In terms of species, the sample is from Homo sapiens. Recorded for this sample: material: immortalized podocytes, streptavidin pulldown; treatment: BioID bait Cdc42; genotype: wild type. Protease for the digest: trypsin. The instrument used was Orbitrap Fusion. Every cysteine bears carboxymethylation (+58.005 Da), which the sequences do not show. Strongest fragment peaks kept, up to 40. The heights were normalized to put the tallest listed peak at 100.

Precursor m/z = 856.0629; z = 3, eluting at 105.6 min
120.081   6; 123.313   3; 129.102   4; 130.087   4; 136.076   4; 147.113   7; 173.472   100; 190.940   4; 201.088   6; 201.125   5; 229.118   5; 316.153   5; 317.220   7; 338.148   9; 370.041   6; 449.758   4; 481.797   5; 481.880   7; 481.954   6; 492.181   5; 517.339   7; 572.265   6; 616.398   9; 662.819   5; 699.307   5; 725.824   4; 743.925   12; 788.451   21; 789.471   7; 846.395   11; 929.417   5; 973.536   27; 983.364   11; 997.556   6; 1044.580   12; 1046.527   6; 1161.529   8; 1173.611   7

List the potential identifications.
AHEPTYFTVDCAEAGQGDVSIGIK (99%)

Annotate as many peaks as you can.
- 147.113: y1
- 317.220: y3
- 517.339: y5
- 616.398: y6
- 788.451: y8
- 973.536: y10
- 1044.580: y11
- 1173.611: y12
- 338.148: b3
- 699.307: b6
- 846.395: b7
- 1161.529: b10
- 129.102: y1-18
- 130.087: y1-17
- 449.758: y9-18^2
- 929.417: b8-18
- 572.265: b10-18^2
- 201.088: internal AE
- 201.125: internal TV
- 316.153: internal TVD
- 120.081: immonium F
- 136.076: immonium Y

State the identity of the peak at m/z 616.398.
What appears at m/z 616.398 is y6, namely the last 6 residues (VSIGIK), charge 1+.

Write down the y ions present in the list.
y1, y3, y5, y6, y8, y10, y11 and y12.